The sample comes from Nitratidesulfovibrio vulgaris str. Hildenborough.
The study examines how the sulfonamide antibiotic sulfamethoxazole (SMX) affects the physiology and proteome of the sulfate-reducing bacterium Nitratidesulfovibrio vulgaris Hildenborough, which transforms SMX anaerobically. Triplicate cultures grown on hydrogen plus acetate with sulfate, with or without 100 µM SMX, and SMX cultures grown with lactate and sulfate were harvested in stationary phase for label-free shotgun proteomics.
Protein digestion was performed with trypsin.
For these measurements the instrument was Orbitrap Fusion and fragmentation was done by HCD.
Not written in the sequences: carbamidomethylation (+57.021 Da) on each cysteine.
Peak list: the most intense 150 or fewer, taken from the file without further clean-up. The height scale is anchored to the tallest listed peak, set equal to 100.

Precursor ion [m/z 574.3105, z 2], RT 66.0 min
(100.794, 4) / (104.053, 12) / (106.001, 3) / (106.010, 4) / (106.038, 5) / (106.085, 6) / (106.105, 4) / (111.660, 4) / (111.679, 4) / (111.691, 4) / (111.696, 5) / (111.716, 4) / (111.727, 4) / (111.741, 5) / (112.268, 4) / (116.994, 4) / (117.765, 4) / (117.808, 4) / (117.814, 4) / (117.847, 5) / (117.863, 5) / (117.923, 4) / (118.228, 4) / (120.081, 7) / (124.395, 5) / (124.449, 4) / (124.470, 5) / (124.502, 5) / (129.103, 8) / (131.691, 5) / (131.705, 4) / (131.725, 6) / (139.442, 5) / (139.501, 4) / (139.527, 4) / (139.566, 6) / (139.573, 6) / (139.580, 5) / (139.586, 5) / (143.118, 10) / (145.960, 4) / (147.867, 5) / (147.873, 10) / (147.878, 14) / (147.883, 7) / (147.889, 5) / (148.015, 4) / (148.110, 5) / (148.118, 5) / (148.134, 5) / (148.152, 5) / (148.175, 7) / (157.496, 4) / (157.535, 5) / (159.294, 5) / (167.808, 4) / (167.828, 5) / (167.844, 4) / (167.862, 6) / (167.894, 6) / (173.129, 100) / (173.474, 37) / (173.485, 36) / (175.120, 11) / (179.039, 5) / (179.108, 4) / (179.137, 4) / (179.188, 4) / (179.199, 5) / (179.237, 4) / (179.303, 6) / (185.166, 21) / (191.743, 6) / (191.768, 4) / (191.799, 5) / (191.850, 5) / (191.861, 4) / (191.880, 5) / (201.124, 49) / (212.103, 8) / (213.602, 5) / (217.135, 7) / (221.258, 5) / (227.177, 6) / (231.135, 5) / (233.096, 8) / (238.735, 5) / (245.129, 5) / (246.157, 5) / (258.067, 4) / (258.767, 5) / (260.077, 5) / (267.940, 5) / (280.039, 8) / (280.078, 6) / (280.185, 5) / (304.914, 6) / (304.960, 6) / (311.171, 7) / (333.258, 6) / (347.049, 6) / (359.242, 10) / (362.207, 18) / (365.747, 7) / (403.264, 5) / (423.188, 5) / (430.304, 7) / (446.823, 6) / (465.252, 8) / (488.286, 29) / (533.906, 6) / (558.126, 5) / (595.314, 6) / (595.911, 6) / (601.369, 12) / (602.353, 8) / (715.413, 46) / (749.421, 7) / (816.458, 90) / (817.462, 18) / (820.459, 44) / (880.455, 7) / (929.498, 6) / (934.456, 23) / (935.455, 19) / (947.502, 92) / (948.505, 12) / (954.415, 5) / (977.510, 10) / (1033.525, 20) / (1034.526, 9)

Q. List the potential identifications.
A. SLMTNIELAR (confidence 99%)

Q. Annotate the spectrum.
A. {"175.120": "y1", "246.157": "y2", "359.242": "y3", "488.286": "y4", "601.369": "y5", "715.413": "y6", "816.458": "y7", "947.502": "y8", "201.124": "b2", "929.498": "y8-H2O", "465.252": "y8-H2O++", "173.129": "a2", "233.096": "int. MT", "104.053": "immonium M", "817.462": "y7 M+1", "948.505": "y8 M+1"}
Likely co-fragmented peptide: GATVAFGDIGLK, 2+, precursor 574.82. Ions: y4 430.304, y6 602.353, y7 749.421, y8 820.459